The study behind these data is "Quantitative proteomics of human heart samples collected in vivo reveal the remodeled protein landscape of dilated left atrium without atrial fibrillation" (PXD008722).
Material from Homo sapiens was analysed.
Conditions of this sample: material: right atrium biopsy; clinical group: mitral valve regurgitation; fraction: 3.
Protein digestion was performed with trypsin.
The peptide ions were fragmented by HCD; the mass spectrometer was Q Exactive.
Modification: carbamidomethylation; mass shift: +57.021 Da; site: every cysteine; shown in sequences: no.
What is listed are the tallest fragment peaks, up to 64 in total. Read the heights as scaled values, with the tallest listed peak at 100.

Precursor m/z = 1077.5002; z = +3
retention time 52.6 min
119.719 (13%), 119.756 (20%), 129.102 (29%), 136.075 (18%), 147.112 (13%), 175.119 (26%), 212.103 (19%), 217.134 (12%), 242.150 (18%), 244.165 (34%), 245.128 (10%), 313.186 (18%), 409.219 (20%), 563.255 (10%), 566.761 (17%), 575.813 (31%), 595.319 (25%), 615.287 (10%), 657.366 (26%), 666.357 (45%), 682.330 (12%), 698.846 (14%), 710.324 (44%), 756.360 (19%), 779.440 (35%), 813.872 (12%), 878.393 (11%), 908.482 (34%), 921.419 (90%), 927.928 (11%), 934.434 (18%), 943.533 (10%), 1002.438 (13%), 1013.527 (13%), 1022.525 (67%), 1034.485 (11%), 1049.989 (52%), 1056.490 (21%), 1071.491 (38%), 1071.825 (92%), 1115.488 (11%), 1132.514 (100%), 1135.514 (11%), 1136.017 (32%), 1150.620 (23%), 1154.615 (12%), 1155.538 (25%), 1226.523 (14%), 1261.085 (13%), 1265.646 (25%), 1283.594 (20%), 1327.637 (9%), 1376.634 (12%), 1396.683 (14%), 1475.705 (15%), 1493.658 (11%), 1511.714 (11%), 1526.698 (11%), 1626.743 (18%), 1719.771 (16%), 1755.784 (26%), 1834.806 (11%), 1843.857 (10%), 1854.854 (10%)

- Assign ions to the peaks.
  y1 +R	175.119
y3 +AY	409.219
y5 +SV	595.319
y6 +A	666.357
y7 +I	779.440
y8 +E	908.482
y9 +N	1022.525
y10 +K	1150.620
y10++	575.813
y11 +D	1265.646
y12 +M	1396.683
y12++	698.846
y13 +D	1511.714
y13++	756.360
y14 +D	1626.743
y14++	813.872
y15 +E	1755.784
y15++	878.393
y16 +V	1854.854
y16++	927.928
y18++ +PF	1049.989
y20++ +PN	1155.538
y22++ +PN	1261.085
y26+++	1034.485
b4	563.255
b5 +F	710.324
b7 +PN	921.419
b9 +PN	1132.514
b9++	566.761
b10++ +P	615.287
b11 +F	1376.634
b12 +V	1475.705
b14 +ED	1719.771
b15 +D	1834.806
b20++	1226.523
b9-NH3	1115.488
a5	682.330
prec-H2O+++	1071.491
prec-NH3+++	1071.825
PN internal	212.103
FP-CO internal	217.134
FP internal	245.128
imm. Y	136.075

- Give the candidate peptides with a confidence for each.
  ERYNFPNPNPFVEDDMDKNEIASVAYR
Est. probability: 0.99
Other contenders: none